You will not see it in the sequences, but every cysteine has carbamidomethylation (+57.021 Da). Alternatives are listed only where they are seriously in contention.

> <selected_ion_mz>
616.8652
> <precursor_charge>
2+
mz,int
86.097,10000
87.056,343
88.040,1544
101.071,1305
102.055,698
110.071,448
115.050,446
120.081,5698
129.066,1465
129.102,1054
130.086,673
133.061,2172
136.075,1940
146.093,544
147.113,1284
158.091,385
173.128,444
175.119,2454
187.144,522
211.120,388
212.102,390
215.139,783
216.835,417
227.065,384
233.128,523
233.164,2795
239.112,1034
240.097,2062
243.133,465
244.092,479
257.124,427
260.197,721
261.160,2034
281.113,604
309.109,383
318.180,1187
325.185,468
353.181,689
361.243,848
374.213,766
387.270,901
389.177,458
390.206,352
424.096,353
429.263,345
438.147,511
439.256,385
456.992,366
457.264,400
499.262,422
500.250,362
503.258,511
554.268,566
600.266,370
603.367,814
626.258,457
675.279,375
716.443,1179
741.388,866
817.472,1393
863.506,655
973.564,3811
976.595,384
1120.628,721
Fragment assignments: 86.097 = Imm-L/I, 101.071 = a1, 102.055 = Imm-E, 120.081 = Imm-F, 129.102 = y1-H2O, 130.086 = y1-NH3, 147.113 = y1, 187.144 = internal LT-CO, 215.139 = internal LT, 233.164 = internal IF-CO, 239.112 = b2-H2O, 240.097 = b2-NH3, 243.133 = internal IE, 257.124 = b2, 260.197 = y2, 261.160 = internal IF, 353.181 = b3-NH3, 361.243 = y3, 457.264 = internal IELT, 499.262 = b4-H2O, 500.250 = b4-NH3, 603.367 = y5, 741.388 = b6-H2O, 976.595 = y8
Likeliest peptide: QQIFIELTLK
Est. probability: 50%
Close rivals: QQLFIELTLK, 50%
Leucine and isoleucine cannot be told apart here.

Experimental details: The sample was prepared from Rattus norvegicus. Sample details: material: bone marrow mesenchymal stem cells (lysate); pull-down: IgG control; extract: immunoprecipitate. The proteins underwent trypsin digestion. The mass spectrometer was Q Exactive. These are deconvoluted peaks, so an ion of higher charge, the precursor included, can appear at its 1+ m/z.